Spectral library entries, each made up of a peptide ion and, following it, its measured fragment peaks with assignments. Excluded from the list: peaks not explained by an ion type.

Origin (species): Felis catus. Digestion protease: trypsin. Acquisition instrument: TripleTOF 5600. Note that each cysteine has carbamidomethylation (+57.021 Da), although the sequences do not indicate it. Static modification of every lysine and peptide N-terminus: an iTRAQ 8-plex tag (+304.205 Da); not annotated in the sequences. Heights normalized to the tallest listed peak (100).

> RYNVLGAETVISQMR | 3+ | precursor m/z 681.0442
136.076	35.6 imm(Y)
175.117	44.8 y1
369.709	24.9 b3²⁺
634.344	72.5 y5
721.406	22.4 b3-NH3
804.445	20.7 b12²⁺
809.494	44.9 a4
834.452	100.0 y7
837.488	57.3 b4
950.570	45.5 b5
1007.607	34.9 b6
1091.531	37.4 y10
1207.692	47.4 b8
Reliability: 95%

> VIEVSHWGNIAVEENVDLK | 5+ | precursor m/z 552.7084
102.054	16.4 imm(E)
110.072	48.3 imm(H)
159.091	27.7 imm(W)
305.214	47.7 whole tag
358.152	28.9 int(WGN)
376.281	17.8 a1
404.275	100.0 b1
451.312	86.1 y1
495.209	17.8 int(HWGN)
517.375	17.8 b2
564.392	42.3 y2
663.865	66.1 b9²⁺
679.431	37.7 y3
720.388	22.9 b10²⁺
745.475	25.7 b4
832.512	23.8 b5
951.547	21.8 b6-H2O
969.567	24.0 b6
1411.797	23.8 a10
1439.820	33.2 b10
1510.828	35.8 b11
Reliability: 99%

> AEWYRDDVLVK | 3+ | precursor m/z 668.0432
136.077	50.6 imm(Y)
159.093	33.9 imm(W)
376.254	37.8 b1
451.315	100.0 y1
505.284	72.3 b2
550.384	35.7 y2
620.806	39.9 b7²⁺
646.436	19.1 y3-NH3
854.451	27.4 b4
1223.561	21.0 b7-NH3
1240.588	25.2 b7
1339.661	46.8 b8
1452.748	37.8 b9
Reliability: 99%

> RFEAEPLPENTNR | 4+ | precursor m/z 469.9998
305.212	13.6 whole tag
390.213	9.1 y3
404.732	31.6 b4²⁺
461.312	21.6 b1
487.229	20.3 y4-NH3
504.246	40.7 y4
591.346	11.3 b2-NH3
615.292	11.3 y5-H2O
633.305	20.9 y5
713.327	22.6 y6-NH3
720.409	14.8 b3-NH3
730.350	100.0 y6
737.420	34.5 b3
919.496	9.0 b5-H2O
920.484	7.0 b5-NH3
937.500	68.0 b5
Reliability: 99%